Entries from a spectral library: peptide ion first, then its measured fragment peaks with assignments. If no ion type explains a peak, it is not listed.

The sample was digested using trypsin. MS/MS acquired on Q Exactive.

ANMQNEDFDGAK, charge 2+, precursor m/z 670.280
158.09 12 a2
169.06 35 b2-NH3
186.09 100 b2
201.12 37 y2-NH3
218.15 7 y2
244.09 11 int DGA
275.17 53 y3
300.10 10 b3-NH3
317.13 14 b3
390.19 16 y4
537.26 27 y5
652.29 41 y6
781.33 15 y7
895.38 82 y8
1006.40 42 y9-NH3
1023.44 27 y9
1154.48 28 y10
Match confidence: 0.99

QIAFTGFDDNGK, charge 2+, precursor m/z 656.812
204.13 29 y2
214.15 100 a2
224.14 30 b2-H2O
225.12 26 b2-NH3
242.15 48 b2
295.18 30 b3-H2O
306.14 11 int FTG
313.18 25 b3
318.17 32 y3
433.20 11 y4
548.23 25 y5
647.80 12 p-H2O++
752.31 56 y7
1000.42 30 y9
1071.47 69 y10
Match confidence: 0.99